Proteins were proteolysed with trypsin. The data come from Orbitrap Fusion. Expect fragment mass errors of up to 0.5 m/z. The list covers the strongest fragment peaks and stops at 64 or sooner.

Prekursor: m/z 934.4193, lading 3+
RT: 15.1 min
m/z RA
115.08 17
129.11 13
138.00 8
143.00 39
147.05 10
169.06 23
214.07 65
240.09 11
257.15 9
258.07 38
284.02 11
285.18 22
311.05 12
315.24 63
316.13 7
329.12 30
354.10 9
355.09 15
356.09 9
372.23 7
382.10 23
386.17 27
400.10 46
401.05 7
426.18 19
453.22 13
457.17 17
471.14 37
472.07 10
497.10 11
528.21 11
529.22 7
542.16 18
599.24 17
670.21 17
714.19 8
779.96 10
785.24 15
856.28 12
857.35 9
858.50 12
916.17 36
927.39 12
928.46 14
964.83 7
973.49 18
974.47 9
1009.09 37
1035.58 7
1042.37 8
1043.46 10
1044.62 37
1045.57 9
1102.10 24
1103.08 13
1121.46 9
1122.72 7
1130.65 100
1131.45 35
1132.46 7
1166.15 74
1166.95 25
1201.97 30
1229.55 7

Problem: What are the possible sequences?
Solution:
1) AAAADAAGDAADNGTSKDGEDAADAAAAAPAK | secure

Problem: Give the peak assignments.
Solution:
- a2, 115.08
- y1-H2O, 129.11
- b2, 143.00
- y1, 147.05
- b3, 214.07
- b4, 285.18
- y3, 315.24
- a5, 372.23
- b5-H2O, 382.10
- y4, 386.17
- b5, 400.10
- b5 M+1, 401.05
- b6-H2O, 453.22
- y5, 457.17
- b6, 471.14
- b6 M+1, 472.07
- y6, 528.21
- b7, 542.16
- y7 or b8, 599.24
- y8, 670.21
- b9, 714.19
- y17²⁺, 779.96
- b10, 785.24
- b11 or y10, 856.28
- y20²⁺, 916.17
- y11, 927.39
- precursor-H2O³⁺, 928.46
- y21²⁺ or b22²⁺, 973.49
- y22²⁺ or b23²⁺, 1009.09
- y23-H2O²⁺, 1035.58
- y12, 1042.37
- y23²⁺, 1044.62
- y24²⁺ or b25²⁺, 1102.10
- y25-H2O²⁺, 1121.46
- y25²⁺, 1130.65
- y26²⁺, 1166.15
- y27²⁺, 1201.97

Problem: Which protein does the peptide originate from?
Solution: Bacchus (Bacc, Q9VQF7, Drosophila melanogaster), residues 40 to 71.

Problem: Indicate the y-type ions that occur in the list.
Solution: y1, y3, y4, y5, y6, y8, y11, y12, y17, y20, y23, y25, y26 and y27.

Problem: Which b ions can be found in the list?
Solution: b2, b3, b4, b5, b6, b7, b9 and b10.